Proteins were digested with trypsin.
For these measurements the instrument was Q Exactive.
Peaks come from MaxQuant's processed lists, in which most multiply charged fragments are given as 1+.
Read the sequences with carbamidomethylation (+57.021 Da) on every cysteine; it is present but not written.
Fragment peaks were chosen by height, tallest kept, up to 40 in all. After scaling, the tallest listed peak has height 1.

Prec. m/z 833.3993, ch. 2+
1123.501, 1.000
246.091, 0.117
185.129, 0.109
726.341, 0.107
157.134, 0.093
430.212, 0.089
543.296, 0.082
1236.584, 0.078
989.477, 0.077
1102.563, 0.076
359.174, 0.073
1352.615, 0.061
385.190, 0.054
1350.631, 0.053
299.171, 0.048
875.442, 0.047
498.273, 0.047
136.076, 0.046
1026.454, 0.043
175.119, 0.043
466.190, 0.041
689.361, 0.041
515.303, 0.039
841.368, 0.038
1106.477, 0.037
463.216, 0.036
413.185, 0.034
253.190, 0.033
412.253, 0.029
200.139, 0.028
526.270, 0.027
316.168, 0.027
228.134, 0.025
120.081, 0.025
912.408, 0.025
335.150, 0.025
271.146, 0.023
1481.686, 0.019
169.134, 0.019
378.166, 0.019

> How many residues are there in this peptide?
Its length is 14 residues.

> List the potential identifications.
1) ALMNLPNADFIMCR	99%

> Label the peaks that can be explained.
y(1) 175.119
y(2) 335.150
y(3) 466.190
y(5) 726.341
y(6) 841.368
y(7) 912.408
y(8) 1026.454
y(9) 1123.501
y(10) 1236.584
y(11) 1350.631
b(2) 185.129
b(3) 316.168
b(4) 430.212
b(5) 543.296
y(9)-NH3 1106.477
b(4)-NH3 413.185
b(5)-NH3 526.270
a(2) 157.134
a(5) 515.303
internal NL-CO 200.139
internal NL 228.134
internal MN 246.091
internal LMN 359.174
immonium F 120.081

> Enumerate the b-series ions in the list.
b2, b3, b4 and b5.